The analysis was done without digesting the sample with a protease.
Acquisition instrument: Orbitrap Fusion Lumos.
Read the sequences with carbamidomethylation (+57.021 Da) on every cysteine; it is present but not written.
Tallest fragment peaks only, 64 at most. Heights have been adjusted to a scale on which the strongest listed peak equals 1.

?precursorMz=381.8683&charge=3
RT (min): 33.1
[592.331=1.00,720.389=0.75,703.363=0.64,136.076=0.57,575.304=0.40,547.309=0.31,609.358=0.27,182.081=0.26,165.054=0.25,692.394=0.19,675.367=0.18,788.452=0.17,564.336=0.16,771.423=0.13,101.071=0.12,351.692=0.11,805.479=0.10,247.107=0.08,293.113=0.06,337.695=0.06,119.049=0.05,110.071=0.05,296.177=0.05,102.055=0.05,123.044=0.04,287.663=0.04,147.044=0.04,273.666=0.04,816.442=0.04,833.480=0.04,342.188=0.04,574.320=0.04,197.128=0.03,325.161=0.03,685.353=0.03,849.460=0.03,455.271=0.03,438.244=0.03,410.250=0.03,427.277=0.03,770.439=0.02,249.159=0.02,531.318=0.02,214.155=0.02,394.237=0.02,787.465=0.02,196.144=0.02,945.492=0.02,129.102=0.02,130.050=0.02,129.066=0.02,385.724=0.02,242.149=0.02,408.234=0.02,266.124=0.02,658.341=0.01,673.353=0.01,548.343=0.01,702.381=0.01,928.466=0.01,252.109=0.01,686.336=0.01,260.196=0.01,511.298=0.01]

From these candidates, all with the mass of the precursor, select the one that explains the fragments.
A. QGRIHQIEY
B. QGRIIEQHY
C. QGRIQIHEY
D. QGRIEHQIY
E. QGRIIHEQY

QGRIHQIEY, labeled A.

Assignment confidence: 0.99
Ion assignments: 182.081 y1+ +Y | 342.188 b3+ +QGR | 455.271 b4+ +I | 592.331 b5+ +H | 720.389 b6+ +Q | 833.480 b7+ +I | 293.113 y2-H2O+ | 325.161 b3-NH3+ | 438.244 b4-NH3+ | 574.320 b5-H2O+ | 575.304 b5-NH3+ | 287.663 b5-H2O++ | 702.381 b6-H2O+ | 703.363 b6-NH3+ | 351.692 b6-H2O++ | 816.442 b7-NH3+ | 408.234 b7-H2O++ | 945.492 b8-NH3+ | 101.071 a1+ | 427.277 a4+ | 564.336 a5+ | 692.394 a6+ | 805.479 a7+ | 214.155 internal QI-CO | 242.149 internal QI | 266.124 internal HQ | 102.055 Imm-E | 110.071 Imm-H | 136.076 Imm-Y